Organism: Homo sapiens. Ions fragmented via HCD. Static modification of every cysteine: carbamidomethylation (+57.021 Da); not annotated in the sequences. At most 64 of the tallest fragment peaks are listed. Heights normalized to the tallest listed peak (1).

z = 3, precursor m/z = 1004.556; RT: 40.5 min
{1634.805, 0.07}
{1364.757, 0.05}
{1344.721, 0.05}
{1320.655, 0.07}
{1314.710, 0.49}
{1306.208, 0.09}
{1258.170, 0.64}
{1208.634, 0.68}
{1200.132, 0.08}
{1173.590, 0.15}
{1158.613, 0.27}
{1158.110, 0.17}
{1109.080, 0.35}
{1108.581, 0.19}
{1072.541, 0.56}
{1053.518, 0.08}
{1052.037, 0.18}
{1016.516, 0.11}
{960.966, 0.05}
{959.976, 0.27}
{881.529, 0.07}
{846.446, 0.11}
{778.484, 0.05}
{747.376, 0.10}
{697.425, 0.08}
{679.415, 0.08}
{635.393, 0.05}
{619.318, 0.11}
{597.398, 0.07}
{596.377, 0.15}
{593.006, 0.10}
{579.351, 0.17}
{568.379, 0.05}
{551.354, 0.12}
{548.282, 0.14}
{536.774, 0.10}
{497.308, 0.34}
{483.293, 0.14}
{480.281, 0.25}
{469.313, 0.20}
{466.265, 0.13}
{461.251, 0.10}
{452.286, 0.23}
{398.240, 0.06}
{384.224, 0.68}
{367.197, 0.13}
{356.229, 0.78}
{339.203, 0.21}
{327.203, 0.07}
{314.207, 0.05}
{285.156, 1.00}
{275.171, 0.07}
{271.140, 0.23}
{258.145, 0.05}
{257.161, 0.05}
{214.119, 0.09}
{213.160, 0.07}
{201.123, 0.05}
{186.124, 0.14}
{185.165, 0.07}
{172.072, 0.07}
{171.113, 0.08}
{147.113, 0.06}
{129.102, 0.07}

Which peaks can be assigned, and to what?
y1-H2O	129.102
y1	147.113
b2	171.113
internal GN	172.072
internal VL-CO	185.165
internal GK	186.124
internal VT	201.123
internal VL	213.160
internal NV	214.119
a3	257.161
y2-NH3	258.145
internal GNV	271.140
y2	275.171
b3	285.156
internal LVT	314.207
internal NVL	327.203
a4	356.229
b4-NH3	367.197
b4	384.224
y3	461.251
a5	469.313
b5-NH3	480.281
b5	497.308
y9^2	536.774
y4	548.282
a6	568.379
b6-NH3	579.351
b6	596.377
y5	619.318
b7-H2O	679.415
b7	697.425
y6	747.376
b8-H2O	778.484
y7	846.446
y16^2	959.976
y17^2	1016.516
y18^2	1052.037
y9	1072.541
y19^2	1108.581
y19^2 M+1	1109.080
y20^2	1158.110
y20^2 M+1	1158.613
y10	1173.590
y21-NH3^2	1200.132
y21^2	1208.634
y22^2	1258.170
y23-NH3^2	1306.208
y23^2	1314.710
y11	1320.655
y14	1634.805

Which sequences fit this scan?
* LGNVLVTVLAIHFGKEFTPEVQASWQK	99%

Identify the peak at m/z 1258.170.
That's y22^2 at m/z 1258.170, in other words the last 22 residues (VTVLAIHFGKEFTPEVQASWQK), charge 2+.